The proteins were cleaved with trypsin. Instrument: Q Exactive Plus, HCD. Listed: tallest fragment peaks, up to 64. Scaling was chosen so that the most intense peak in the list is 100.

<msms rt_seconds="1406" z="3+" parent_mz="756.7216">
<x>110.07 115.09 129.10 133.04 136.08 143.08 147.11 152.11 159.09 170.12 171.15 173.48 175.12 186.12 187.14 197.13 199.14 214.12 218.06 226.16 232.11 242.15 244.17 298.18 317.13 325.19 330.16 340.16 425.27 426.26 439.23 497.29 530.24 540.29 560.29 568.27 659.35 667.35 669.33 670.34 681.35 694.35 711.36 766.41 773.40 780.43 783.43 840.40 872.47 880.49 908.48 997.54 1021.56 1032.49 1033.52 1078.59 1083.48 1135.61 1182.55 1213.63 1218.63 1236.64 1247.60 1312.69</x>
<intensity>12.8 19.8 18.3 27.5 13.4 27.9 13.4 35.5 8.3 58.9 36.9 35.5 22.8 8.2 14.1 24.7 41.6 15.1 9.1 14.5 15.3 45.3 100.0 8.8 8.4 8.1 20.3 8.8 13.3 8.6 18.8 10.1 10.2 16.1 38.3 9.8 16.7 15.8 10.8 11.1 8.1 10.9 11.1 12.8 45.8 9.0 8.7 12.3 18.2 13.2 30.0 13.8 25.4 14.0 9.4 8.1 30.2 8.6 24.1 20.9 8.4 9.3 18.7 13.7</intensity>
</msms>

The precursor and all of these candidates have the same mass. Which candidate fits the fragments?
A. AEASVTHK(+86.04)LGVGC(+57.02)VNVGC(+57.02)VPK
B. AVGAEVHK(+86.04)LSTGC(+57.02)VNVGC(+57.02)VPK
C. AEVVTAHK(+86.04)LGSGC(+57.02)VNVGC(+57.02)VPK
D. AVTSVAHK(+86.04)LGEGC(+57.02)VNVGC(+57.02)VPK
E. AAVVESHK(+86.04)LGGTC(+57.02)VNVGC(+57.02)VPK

AAVVESHK(+86.04)LGGTC(+57.02)VNVGC(+57.02)VPK, labeled E. Matched b and y ions stand at 8 for A, 9 for B, 8 for C, 10 for D and 15 for E.

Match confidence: probable
Peak assignments:
m/z 147.11: y1
m/z 244.17: y2
m/z 560.29: y5
m/z 659.35: y6
m/z 773.40: y7
m/z 872.47: y8
m/z 1032.49: y9
m/z 1247.60: y12
m/z 143.08: b2
m/z 242.15: b3
m/z 694.35: b7
m/z 908.48: b8
m/z 1021.56: b9
m/z 1078.59: b10
m/z 1135.61: b11
m/z 129.10: y1-H2O
m/z 226.16: y2-H2O
m/z 115.09: a2
m/z 880.49: a8
m/z 317.13: int VGC(+57.02)
m/z 439.23: int SHK(+86.04)
m/z 568.27: int ESHK(+86.04)
m/z 110.07: imm(H)
m/z 133.04: imm(C(cam))